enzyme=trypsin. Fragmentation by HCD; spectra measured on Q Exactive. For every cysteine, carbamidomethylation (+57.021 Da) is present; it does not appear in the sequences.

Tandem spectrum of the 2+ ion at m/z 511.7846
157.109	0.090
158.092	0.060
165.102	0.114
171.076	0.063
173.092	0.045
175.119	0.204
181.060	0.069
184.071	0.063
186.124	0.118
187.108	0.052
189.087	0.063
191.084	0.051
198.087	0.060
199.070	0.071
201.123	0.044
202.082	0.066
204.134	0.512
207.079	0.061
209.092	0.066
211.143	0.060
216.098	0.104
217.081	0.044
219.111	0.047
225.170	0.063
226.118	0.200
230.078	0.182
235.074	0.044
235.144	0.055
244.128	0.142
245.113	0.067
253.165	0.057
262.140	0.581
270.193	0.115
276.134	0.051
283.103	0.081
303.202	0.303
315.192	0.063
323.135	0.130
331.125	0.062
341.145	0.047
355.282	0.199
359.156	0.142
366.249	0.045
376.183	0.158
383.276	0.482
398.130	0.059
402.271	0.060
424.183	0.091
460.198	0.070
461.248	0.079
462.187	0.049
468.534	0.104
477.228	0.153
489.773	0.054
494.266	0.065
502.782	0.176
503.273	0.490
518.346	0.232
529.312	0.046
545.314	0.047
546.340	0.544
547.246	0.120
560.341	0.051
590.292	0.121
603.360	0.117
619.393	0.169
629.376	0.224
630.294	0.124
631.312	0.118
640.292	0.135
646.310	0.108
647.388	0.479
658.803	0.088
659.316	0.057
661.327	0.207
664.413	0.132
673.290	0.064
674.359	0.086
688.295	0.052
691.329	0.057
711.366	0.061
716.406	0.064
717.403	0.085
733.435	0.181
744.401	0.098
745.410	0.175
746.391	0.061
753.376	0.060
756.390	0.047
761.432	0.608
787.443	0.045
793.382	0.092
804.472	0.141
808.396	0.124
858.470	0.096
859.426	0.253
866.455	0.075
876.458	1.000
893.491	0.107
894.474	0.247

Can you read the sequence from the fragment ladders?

Precursor at m/z 511.7846 and 2+, hence neutral mass 1021.555 Da.

Take water plus a proton (19.018) as the start and read the y series from the C-terminus:
y2 262.140: +243.122 = a gap that may be D + K, or R + S (this step gives no order)
y3 376.183: +114.043 = N
y4 477.228: +101.045 = T
y5 640.292: +163.064 = Y
y6 753.376: +113.084 = L/I
y7 866.455: +113.079 = L/I
Between the last y ion and the whole peptide (MH+): 156.11 = R

Series: b; read from: N-terminus; start: a proton (1.007):
b2 270.193: +269.186 = a gap that may be L/I + R (this step gives no order)
b3 383.276: +113.083 = L/I
b4 546.340: +163.064 = Y
b5 647.388: +101.048 = T
b6 761.432: +114.044 = N
b7 876.458: +115.026 = D
Final b -> MH+ less water: 128.09 = K

Record: peptide RLIYTNDK, matched; mass 1021.556 Da, calculated. The mass differences alone cannot distinguish L from I.

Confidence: 0.99
Ion assignments: 262.14 y2, 376.18 y3, 477.23 y4, 640.29 y5, 753.38 y6, 866.46 y7, 270.19 b2, 383.28 b3, 546.34 b4, 647.39 b5, 761.43 b6, 876.46 b7, 244.13 y2-H2O, 245.11 y2-NH3, 359.16 y3-NH3, 253.17 b2-NH3, 366.25 b3-NH3, 529.31 b4-NH3, 629.38 b5-H2O, 315.19 b5-H2O++, 744.40 b6-NH3, 859.43 b7-NH3, 355.28 a3, 518.35 a4, 619.39 a5, 733.44 a6, 502.78 parent-H2O++, 503.27 parent-NH3++, 198.09 internal TN-H2O, 202.08 internal ND-CO, 216.10 internal TN, 230.08 internal ND, 331.13 internal TND